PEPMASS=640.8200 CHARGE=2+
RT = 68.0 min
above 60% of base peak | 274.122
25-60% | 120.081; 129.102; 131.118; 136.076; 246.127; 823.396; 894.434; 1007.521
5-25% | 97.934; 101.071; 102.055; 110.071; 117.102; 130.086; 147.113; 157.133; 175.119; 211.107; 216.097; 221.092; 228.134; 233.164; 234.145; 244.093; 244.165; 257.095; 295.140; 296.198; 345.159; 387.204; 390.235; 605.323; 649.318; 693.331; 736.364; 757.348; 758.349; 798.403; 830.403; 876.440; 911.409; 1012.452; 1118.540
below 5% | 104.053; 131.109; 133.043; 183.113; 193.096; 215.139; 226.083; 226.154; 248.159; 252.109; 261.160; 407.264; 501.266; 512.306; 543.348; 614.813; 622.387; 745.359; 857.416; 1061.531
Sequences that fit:
- LC[Carbamidomethyl]IASMSQGVSK - very strong
Formula: C52H93N15O18S2 | Monoisotopic mass: 1279.6264 Da | Bond coverage: 8 of 11 | Protein match: Acyl-coenzyme A oxidase (NEMVEDRAFT_v1g86003, A7RLE0) | Position in protein: 272-283 | Protein's organism: Nematostella vectensis | Observed mass: 1279.625 Da | Order not fixed by the main ion series: L1-C2, S7-Q8, G9-V10
Peak identities:
  101.071 Imm-Q
  104.053 Imm-M
  129.102 y1-H2O
  130.086 y1-NH3
  133.043 Imm-C(cam)
  147.113 y1
  216.097 int(SQ)
  234.145 y2
  246.127 a2
  274.122 b2
  345.159 int(C[Carbamidomethyl]IA)
  387.204 b3
  390.235 y4
  501.266 y5-NH3
  605.323 y6
  736.364 y7
  823.396 y8
  894.434 y9
  1007.521 y10

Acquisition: Sample origin: Nematostella vectensis. Protease: trypsin. Setup: Q Exactive, HCD.